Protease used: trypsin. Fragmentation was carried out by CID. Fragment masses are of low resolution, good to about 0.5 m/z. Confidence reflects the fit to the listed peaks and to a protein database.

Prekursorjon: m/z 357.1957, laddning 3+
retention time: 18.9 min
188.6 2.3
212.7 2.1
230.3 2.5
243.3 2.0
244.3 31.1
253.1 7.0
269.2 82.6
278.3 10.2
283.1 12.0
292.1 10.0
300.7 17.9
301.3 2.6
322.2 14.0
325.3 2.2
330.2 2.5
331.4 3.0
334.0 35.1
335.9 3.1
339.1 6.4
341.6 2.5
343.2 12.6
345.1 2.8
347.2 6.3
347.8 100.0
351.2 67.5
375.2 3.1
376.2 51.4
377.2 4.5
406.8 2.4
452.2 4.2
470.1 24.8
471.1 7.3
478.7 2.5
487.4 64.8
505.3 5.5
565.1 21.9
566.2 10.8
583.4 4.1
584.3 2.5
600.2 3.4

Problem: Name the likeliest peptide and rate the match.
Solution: QTFTSEK(tmt)
Confidence in the match: 98%

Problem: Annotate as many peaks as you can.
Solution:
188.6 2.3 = ?
212.7 2.1 = ?
230.3 2.5 = ?
243.3 2.0 = ?
244.3 31.1 = ?
253.1 7.0 = ?
269.2 82.6 = ?
278.3 10.2 = ?
283.1 12.0 = b5++
292.1 10.0 = ?
300.7 17.9 = ?
301.3 2.6 = ?
322.2 14.0 = ?
325.3 2.2 = ?
330.2 2.5 = ?
331.4 3.0 = ?
334.0 35.1 = ?
335.9 3.1 = ?
339.1 6.4 = ?
341.6 2.5 = ?
343.2 12.6 = ?
345.1 2.8 = ?
347.2 6.3 = y4++
347.8 100.0 = b6++
351.2 67.5 = p-H2O+++
375.2 3.1 = ?
376.2 51.4 = y1+
377.2 4.5 = ?
406.8 2.4 = ?
452.2 4.2 = ?
470.1 24.8 = ?
471.1 7.3 = ?
478.7 2.5 = ?
487.4 64.8 = ?
505.3 5.5 = y2+
565.1 21.9 = b5+
566.2 10.8 = b5+ isotope
583.4 4.1 = ?
584.3 2.5 = ?
600.2 3.4 = ?

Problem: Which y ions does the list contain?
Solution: y1, y2 and y4.